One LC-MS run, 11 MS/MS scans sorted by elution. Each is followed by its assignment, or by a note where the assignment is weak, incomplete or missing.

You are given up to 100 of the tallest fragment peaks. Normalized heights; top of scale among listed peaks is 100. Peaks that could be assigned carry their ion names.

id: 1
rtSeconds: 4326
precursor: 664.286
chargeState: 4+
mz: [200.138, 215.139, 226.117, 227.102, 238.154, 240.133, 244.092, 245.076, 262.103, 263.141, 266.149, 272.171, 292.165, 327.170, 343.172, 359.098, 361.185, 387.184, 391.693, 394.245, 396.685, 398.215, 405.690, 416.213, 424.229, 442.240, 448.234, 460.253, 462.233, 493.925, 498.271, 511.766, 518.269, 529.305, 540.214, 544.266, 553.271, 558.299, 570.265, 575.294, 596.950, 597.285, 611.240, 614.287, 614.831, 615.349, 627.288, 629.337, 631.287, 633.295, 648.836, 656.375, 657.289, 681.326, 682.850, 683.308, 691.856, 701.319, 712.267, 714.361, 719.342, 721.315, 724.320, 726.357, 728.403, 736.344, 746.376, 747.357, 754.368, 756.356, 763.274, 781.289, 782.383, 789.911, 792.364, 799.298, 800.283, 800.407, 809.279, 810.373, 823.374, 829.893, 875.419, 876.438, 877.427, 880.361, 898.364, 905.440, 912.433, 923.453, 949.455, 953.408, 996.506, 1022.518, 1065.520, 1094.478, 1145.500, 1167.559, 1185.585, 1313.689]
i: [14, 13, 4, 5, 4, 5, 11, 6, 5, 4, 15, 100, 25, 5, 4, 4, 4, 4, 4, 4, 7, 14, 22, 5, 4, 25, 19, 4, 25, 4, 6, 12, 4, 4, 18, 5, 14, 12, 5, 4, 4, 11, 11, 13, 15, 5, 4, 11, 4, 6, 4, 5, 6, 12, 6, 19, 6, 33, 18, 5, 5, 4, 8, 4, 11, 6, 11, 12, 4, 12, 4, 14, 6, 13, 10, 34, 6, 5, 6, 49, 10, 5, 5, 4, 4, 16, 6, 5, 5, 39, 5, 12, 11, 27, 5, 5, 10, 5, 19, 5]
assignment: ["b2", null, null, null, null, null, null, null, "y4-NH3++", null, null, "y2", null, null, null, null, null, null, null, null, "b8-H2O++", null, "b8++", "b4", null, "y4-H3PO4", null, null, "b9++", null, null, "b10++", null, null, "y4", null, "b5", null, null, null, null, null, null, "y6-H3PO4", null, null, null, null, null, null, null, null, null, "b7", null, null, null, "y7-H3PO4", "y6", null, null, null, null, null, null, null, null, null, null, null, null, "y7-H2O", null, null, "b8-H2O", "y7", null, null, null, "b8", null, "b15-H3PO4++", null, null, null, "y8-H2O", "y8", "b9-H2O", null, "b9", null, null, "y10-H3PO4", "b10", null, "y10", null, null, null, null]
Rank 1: AKTDHGAEIVY(+79.97)KS(+79.97)PVVSGDTS(+79.97)PR
Certainty: likely
Close rivals: AKTDHGAEIVYKS(+79.97)PVVS(+79.97)GDTS(+79.97)PR - unlikely; AKTDHGAEIVY(+79.97)KS(+79.97)PVVSGDT(+79.97)SPR - unlikely
The peaks do not settle the modification site.

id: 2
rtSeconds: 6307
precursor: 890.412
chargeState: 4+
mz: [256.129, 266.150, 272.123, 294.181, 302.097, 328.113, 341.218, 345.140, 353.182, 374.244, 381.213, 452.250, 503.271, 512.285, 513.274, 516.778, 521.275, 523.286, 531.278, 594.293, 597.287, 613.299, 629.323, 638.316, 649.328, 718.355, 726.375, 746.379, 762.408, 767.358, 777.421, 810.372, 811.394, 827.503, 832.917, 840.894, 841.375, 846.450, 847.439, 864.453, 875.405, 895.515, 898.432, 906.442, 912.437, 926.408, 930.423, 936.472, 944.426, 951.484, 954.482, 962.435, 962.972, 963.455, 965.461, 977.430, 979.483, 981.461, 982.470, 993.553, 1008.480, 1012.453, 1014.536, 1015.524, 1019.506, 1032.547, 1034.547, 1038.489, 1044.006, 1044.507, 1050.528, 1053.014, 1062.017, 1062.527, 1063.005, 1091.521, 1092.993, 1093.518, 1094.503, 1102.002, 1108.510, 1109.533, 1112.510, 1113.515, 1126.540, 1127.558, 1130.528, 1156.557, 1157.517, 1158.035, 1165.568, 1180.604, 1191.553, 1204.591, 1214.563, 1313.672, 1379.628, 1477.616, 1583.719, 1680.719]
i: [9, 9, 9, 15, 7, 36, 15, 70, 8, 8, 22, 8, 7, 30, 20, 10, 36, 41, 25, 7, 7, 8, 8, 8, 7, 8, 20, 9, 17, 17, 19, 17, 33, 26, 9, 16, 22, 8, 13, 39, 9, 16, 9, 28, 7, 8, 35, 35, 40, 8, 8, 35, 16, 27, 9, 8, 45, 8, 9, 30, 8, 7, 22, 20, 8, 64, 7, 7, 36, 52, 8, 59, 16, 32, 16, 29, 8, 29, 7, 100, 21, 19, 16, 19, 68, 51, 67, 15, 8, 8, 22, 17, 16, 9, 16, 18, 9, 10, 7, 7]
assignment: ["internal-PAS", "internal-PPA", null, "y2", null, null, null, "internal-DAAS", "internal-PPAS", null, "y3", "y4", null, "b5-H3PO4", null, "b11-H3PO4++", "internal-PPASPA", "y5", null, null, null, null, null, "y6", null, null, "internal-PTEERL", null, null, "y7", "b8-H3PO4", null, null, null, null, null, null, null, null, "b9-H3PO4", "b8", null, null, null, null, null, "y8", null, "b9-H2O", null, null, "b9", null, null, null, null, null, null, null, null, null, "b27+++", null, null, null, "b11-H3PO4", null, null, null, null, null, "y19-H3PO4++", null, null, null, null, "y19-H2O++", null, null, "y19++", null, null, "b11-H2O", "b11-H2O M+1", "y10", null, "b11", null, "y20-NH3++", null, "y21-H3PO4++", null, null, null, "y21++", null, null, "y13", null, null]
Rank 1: AKTQT(+79.97)PPASPAPQPTEERLPSS(+79.97)PVYEDAASFK via the M+1 peak
Certainty: possible
Close rivals: AKTQT(+79.97)PPASPAPQPTEERLPS(+79.97)SPVYEDAASFK via the M+1 peak - unlikely; AKTQT(+79.97)PPASPAPQPT(+79.97)EERLPSSPVYEDAASFK via the M+1 peak - unlikely
The peaks do not settle the modification site.

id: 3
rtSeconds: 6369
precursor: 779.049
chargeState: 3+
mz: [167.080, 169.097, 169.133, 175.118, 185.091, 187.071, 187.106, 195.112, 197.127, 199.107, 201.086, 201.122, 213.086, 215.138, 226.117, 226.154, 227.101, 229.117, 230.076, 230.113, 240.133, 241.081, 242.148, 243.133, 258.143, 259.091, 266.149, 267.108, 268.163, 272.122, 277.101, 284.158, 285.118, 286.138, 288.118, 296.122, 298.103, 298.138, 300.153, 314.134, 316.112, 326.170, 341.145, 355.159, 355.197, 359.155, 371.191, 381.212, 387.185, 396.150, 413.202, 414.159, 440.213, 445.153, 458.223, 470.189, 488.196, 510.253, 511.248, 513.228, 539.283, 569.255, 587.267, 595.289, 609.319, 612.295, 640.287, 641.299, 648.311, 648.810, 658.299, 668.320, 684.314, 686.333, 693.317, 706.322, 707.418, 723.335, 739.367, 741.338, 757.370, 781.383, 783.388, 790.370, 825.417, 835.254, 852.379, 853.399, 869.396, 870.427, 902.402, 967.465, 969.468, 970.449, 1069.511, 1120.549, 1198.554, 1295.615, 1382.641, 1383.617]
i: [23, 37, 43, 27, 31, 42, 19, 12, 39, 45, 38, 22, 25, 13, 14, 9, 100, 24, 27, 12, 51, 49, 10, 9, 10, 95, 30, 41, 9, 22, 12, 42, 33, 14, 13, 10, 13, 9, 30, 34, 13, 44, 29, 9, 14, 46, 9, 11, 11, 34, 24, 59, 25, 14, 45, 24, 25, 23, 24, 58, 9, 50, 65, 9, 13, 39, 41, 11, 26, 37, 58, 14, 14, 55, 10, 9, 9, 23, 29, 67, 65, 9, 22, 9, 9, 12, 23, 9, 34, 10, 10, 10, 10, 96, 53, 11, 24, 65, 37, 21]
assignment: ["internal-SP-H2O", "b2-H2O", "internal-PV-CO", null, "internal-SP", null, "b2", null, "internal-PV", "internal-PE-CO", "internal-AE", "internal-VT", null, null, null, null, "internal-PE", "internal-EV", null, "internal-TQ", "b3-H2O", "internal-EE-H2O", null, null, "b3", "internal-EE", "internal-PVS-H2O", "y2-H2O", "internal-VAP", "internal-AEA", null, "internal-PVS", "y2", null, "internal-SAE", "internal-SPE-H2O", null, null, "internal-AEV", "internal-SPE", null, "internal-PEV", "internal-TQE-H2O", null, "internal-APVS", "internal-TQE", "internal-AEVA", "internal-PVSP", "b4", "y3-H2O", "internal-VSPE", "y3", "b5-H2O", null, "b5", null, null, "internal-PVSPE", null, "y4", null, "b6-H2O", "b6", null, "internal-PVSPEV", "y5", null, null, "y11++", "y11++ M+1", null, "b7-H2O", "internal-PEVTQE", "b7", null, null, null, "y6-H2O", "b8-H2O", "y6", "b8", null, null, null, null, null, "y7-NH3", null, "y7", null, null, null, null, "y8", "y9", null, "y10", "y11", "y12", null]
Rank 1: VSAEAEVAPVSPEVTQEVVEEH
Certainty: confident

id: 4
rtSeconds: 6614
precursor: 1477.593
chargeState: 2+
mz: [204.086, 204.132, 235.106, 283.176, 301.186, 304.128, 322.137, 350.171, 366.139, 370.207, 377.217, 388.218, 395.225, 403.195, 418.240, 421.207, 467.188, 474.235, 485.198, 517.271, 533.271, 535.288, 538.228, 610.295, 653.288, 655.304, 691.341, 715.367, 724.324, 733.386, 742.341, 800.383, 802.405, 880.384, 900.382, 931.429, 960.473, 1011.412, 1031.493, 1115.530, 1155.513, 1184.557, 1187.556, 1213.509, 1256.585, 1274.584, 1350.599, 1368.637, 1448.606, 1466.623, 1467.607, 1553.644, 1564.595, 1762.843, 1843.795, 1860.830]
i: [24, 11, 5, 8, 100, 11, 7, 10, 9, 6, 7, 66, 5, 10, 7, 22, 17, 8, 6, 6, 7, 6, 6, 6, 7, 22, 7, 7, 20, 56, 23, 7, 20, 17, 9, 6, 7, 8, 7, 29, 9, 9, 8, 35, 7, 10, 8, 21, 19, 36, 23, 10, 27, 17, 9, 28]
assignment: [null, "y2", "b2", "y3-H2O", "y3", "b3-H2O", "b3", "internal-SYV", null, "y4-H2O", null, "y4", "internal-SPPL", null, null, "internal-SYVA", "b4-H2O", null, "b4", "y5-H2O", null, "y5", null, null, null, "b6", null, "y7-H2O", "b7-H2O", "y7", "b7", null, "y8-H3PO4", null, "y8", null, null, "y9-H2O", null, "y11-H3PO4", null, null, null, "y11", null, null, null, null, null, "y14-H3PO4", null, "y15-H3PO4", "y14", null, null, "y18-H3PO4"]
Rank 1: AYSYVASS(+79.97)SPPLSPSS(+79.97)PSES(+79.97)PTFSPGK
Certainty: possible
Close rivals: AYSYVASSS(+79.97)PPLSPS(+79.97)SPSES(+79.97)PTFSPGK - unlikely; AYSYVASS(+79.97)SPPLSPS(+79.97)SPSES(+79.97)PTFSPGK - unlikely
The peaks do not settle the modification site.

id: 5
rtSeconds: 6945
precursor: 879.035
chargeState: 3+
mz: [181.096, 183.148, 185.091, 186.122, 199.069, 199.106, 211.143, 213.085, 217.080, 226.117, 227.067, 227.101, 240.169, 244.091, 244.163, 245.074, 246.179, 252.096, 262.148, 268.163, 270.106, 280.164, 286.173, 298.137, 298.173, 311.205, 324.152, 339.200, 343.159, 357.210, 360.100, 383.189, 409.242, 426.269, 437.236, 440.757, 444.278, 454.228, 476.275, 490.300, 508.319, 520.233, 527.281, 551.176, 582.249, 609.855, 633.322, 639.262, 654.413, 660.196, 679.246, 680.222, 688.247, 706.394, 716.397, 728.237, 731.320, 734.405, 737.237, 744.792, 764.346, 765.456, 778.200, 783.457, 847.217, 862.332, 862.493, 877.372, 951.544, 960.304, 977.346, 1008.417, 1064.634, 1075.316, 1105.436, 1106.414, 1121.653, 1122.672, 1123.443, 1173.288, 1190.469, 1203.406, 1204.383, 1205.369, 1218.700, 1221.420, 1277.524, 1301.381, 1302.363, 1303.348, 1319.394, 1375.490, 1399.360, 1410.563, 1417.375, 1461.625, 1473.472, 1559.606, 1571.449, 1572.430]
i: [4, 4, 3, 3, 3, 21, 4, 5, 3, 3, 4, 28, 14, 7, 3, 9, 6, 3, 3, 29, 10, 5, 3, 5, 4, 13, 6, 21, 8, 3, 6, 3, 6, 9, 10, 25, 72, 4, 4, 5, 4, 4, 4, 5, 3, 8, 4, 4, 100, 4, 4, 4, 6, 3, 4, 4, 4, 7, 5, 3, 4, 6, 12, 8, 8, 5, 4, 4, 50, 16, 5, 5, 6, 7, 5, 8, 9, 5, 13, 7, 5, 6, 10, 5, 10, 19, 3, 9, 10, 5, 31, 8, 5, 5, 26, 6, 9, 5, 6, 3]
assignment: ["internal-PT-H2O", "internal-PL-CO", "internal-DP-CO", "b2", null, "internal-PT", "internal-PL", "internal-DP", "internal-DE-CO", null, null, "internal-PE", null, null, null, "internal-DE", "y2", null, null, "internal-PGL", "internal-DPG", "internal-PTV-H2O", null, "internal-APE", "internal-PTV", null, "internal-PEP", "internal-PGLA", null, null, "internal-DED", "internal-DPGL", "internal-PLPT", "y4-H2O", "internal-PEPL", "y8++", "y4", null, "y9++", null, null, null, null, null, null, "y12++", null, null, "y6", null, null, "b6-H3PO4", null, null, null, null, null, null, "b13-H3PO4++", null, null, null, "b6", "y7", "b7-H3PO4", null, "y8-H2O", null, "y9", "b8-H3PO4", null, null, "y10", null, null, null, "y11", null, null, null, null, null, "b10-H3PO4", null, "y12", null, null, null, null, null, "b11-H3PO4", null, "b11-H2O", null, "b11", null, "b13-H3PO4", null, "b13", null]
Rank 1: KGS(+79.97)S(+79.97)EES(+79.97)LDEDPGLAPEPLPTVK
Certainty: confident

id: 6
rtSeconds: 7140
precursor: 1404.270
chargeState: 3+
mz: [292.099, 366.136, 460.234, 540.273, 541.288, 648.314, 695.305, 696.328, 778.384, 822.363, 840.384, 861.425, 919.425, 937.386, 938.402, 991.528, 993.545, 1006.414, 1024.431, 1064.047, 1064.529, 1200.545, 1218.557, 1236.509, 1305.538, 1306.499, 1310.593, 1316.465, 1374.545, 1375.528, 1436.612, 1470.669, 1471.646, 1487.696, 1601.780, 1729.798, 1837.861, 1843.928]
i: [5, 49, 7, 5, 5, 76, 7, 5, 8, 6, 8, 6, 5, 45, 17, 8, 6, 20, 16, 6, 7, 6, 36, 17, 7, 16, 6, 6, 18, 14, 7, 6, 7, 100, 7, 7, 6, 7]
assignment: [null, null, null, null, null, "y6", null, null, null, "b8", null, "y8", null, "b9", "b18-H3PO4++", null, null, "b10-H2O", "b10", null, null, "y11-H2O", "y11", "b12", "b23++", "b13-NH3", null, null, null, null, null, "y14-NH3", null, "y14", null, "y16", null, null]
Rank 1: SVYSDRGGDSPDSS(+79.97)PEEQKS(+79.97)VIEIPTAPMENVPSTESK via the M+1 peak
Certainty: unlikely
Close rivals: SVYSDRGGDSPDS(+79.97)S(+79.97)PEEQKSVIEIPTAPMENVPSTESK via the M+1 peak - unlikely; SVYSDRGGDSPDS(+79.97)SPEEQKS(+79.97)VIEIPTAPMENVPSTESK via the M+1 peak - unlikely
The peaks do not settle the modification site.

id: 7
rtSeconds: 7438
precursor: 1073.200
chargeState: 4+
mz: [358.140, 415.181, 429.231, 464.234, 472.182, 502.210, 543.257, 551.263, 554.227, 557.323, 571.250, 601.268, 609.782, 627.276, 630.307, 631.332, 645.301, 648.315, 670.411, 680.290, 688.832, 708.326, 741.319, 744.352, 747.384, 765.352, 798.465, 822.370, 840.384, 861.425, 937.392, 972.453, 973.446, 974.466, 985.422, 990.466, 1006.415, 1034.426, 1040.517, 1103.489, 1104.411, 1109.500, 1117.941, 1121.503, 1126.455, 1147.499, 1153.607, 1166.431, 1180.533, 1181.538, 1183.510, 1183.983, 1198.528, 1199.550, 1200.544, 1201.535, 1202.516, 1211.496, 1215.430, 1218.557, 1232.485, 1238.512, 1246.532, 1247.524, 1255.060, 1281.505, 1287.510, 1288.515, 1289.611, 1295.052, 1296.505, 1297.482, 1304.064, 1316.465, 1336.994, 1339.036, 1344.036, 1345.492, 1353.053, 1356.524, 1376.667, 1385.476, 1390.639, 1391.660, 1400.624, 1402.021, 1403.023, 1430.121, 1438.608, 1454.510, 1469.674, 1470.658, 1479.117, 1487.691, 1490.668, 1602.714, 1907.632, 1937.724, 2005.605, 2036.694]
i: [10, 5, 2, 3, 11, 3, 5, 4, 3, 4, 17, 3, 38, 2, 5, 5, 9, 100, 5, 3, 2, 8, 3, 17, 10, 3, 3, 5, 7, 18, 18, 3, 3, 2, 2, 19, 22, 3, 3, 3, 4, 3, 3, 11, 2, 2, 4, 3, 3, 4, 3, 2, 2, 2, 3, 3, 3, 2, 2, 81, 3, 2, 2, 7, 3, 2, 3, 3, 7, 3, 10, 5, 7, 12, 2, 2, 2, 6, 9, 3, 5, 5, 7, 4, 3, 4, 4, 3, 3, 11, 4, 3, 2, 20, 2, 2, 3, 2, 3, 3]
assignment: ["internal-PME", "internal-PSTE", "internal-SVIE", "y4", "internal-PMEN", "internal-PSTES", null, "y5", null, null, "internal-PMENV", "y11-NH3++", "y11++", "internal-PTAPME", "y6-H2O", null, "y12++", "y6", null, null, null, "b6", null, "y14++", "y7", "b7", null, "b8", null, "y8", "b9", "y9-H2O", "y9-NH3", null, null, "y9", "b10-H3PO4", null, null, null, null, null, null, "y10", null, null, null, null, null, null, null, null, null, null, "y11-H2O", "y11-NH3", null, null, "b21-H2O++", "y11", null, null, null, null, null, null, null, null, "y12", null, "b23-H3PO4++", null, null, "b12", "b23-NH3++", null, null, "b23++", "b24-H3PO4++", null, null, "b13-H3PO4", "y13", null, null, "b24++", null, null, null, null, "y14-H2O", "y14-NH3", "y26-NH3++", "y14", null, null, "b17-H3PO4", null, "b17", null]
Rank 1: SVYSDRGGDS(+79.97)PDS(+79.97)S(+79.97)PEEQKSVIEIPTAPMENVPSTESK
Certainty: likely
Close rivals: SVYSDRGGDS(+79.97)PDSS(+79.97)PEEQKS(+79.97)VIEIPTAPMENVPSTESK - unlikely; SVYSDRGGDS(+79.97)PDS(+79.97)SPEEQKS(+79.97)VIEIPTAPMENVPSTESK - unlikely
The peaks do not settle the modification site.

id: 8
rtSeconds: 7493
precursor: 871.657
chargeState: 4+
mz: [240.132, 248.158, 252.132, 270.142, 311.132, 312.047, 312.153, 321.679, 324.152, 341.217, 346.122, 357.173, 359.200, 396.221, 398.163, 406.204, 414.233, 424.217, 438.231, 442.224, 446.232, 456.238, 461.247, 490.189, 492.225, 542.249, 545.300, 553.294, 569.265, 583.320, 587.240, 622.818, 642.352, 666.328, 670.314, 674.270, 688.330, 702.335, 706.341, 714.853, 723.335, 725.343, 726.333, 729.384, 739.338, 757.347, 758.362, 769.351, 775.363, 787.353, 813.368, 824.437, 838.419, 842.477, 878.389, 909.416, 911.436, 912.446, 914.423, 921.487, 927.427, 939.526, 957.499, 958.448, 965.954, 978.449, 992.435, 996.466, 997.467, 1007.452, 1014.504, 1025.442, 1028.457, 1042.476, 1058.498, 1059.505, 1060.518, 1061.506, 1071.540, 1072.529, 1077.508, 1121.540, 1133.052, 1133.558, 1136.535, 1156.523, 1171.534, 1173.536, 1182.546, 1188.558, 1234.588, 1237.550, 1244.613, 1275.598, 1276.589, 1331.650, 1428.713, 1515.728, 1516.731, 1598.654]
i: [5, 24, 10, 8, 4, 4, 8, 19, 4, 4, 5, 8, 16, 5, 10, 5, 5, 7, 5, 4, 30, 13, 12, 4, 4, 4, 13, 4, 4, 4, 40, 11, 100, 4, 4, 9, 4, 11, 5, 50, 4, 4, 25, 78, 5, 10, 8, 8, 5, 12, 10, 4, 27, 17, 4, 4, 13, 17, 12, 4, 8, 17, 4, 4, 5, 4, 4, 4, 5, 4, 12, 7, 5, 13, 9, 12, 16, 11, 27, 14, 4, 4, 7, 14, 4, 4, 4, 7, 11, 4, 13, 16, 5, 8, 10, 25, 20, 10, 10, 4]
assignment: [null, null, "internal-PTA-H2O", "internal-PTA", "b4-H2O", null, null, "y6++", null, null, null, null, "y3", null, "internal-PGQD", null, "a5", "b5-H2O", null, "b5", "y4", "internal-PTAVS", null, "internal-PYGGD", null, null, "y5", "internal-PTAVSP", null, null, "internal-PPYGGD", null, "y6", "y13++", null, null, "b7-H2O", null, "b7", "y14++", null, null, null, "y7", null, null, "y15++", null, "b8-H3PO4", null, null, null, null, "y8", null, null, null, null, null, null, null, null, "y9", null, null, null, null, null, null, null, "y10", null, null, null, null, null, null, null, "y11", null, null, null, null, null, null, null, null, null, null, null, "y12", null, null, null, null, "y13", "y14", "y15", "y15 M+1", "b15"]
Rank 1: SSPGLYTS(+79.97)PGQDSLQPTAVSPPYGGDISPVSPSR via the M+2 peak
Certainty: likely
Close rivals: SSPGLYTSPGQDS(+79.97)LQPTAVSPPYGGDISPVSPSR via the M+2 peak - unlikely
The peaks do not settle the modification site.

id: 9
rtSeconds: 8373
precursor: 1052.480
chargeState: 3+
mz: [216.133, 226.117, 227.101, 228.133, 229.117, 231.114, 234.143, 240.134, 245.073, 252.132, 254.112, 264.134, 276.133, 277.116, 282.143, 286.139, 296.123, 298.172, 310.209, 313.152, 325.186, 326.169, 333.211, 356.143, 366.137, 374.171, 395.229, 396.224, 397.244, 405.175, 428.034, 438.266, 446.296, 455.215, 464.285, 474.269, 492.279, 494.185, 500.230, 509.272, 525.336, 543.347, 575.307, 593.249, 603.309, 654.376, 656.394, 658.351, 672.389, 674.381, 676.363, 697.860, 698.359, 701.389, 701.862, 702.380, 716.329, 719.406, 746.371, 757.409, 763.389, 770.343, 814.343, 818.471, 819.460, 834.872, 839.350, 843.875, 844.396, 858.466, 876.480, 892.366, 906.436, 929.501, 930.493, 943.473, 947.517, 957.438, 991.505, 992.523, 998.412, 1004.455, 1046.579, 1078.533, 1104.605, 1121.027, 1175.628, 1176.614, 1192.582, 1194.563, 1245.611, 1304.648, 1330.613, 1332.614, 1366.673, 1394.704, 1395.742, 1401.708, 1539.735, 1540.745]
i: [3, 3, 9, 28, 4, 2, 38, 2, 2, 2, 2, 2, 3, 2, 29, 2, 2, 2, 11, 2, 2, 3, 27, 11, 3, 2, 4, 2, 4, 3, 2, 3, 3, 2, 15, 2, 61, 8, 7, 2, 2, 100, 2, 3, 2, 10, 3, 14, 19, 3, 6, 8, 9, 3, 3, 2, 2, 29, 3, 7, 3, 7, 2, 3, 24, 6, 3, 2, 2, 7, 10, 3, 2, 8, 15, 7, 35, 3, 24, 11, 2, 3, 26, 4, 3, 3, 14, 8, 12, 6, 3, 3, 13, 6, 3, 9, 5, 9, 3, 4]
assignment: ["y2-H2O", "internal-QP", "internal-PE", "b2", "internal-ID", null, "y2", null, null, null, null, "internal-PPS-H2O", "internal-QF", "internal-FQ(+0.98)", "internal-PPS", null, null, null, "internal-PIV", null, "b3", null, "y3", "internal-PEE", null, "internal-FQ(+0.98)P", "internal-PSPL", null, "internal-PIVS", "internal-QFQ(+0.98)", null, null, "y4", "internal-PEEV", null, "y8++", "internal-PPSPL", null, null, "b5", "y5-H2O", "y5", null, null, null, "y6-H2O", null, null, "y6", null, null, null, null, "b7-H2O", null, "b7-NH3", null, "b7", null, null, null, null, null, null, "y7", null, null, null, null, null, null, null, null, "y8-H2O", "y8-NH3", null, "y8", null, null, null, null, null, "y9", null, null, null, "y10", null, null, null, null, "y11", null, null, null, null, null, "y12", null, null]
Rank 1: VQPPSPLPS(+79.97)S(+79.97)IDSNSSPEEVQFQ(+0.98)PIVSK via the M+1 peak
Certainty: probable

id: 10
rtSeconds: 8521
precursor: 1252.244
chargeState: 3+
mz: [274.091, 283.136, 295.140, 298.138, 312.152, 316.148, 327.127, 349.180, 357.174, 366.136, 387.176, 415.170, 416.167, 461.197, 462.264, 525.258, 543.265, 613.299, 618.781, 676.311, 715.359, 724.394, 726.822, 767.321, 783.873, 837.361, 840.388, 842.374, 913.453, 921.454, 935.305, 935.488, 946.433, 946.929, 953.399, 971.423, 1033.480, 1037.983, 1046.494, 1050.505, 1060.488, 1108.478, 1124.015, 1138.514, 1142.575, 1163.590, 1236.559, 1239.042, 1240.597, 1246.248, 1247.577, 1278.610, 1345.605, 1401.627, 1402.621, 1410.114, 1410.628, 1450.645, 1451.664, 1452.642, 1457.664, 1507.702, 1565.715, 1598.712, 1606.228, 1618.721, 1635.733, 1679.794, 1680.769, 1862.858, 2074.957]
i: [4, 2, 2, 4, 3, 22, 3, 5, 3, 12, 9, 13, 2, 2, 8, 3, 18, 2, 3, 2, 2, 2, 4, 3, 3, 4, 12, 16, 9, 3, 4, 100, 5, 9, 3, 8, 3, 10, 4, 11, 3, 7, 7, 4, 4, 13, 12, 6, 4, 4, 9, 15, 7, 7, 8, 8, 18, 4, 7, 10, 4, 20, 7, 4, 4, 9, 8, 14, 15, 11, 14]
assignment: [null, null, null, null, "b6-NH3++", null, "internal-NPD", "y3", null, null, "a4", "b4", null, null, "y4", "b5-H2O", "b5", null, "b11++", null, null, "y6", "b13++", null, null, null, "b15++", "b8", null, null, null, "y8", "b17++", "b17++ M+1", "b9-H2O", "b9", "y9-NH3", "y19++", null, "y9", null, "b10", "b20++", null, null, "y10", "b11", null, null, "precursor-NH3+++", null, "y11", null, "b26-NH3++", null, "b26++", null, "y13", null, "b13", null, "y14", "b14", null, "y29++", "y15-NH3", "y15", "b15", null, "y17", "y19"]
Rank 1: HGGYKPSDEHKTDLNPDNLQGGDDLDPNYVLSSR via the M+1 peak
Certainty: probable
Close rivals: HGGYKPSDEHKTDLN(+0.98)PDNLQGGDDLDPNYVLSSR - unlikely
The 1 Da shift has two readings: isotope or deamidation.

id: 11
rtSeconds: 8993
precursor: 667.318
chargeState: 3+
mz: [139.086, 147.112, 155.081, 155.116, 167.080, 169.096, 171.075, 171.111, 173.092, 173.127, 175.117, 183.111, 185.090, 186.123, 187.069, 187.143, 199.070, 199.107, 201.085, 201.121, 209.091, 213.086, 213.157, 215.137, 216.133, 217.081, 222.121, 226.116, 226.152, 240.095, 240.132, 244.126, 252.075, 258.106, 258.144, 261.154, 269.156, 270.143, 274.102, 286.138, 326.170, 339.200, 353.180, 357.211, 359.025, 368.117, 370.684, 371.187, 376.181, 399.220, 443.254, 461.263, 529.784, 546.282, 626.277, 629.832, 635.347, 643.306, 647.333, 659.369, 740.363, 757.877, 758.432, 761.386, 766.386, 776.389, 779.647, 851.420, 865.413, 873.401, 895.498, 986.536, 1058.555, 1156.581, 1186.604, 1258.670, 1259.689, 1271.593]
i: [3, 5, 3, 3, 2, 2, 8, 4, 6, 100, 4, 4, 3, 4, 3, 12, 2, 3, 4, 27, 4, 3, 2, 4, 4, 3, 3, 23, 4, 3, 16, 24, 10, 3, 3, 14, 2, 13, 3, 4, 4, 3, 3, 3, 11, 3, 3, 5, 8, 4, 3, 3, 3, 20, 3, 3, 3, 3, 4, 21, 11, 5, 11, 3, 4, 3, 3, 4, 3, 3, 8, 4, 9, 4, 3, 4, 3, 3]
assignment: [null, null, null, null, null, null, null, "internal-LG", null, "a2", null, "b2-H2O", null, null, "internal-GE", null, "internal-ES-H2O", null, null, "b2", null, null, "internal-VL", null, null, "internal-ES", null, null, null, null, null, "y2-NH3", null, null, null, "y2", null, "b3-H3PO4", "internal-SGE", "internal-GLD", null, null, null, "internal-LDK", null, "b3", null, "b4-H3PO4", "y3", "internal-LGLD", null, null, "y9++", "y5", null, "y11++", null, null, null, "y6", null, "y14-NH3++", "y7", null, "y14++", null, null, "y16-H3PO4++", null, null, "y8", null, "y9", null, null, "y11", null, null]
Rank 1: SLS(+79.97)TSGESLYHVLGLDKN
Certainty: probable
Close rivals: SLST(+79.97)SGESLYHVLGLDKN - unlikely
The peaks do not settle the modification site.

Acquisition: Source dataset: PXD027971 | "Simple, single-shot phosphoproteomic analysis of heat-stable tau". Organisms in this study: Macaca mulatta and Rattus norvegicus. Sample conditions: material: dorsolateral prefrontal cortex; time: 7 years of age; age group: young; extract: heat-stable fraction, TiO2 phosphopeptide enrichment. Proteolysis was carried out with trypsin. The experiment used Q Exactive as its mass spectrometer.